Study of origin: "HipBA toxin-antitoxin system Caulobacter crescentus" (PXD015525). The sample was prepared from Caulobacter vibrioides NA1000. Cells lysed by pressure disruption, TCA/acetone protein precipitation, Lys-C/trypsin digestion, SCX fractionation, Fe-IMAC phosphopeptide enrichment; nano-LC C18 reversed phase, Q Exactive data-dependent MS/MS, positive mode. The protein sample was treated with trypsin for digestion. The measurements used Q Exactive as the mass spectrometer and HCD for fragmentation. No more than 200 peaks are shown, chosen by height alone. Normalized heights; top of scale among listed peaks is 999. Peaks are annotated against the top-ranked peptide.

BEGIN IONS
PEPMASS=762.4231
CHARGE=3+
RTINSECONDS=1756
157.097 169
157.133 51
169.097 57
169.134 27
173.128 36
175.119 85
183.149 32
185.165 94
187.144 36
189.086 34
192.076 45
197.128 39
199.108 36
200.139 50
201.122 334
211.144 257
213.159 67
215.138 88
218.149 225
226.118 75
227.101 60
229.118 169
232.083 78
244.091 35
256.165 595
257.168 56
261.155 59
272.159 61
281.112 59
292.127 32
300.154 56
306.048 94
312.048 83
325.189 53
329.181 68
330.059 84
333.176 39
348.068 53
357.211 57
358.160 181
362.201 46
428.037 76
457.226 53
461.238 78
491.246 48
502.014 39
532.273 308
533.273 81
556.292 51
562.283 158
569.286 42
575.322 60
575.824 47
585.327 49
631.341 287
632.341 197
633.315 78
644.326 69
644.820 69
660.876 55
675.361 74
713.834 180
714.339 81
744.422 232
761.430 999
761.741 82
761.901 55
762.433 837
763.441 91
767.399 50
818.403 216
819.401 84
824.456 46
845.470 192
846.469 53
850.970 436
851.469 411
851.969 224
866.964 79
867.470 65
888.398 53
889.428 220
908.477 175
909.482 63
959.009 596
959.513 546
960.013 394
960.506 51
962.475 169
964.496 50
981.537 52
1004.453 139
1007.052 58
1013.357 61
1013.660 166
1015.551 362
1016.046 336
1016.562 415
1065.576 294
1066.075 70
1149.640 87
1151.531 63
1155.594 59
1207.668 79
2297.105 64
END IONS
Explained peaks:
157.097 b(2)
183.149 internal PL-CO
185.165 internal VI-CO
187.144 internal IT-CO
197.128 internal IT-H2O
200.139 y(2)-H2O
201.122 y(2)-NH3
211.144 internal PL
213.159 internal VI
215.138 internal IT
218.149 y(2)
244.091 internal QD
256.165 b(3)
257.168 b(3) M+1
300.154 internal LAD
333.176 y(3)
461.238 y(4)
532.273 y(5)
533.273 y(5) M+1
585.327 b(6)
631.341 y(6)
632.341 y(6) M+1
744.422 y(7)
845.470 y(8)
846.469 y(8) M+1
850.970 y(16)++
851.469 y(16)++ M+1
851.969 y(16)++ M+2
908.477 y(17)++
959.009 y(18)++
959.513 y(18)++ M+1
960.013 y(18)++ M+2
960.506 y(18)++ M+3
1015.551 y(19)++
1016.046 y(19)++ M+1
Suggested sequence: GVVITDVRPLADGFTIVAQDAK, 0.99
PTMs: none; Intensity explained: 48%; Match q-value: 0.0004; Protein match: Outer-membrane lipoproteins carrier protein (CCNA_03820, A0A0H3CEG1)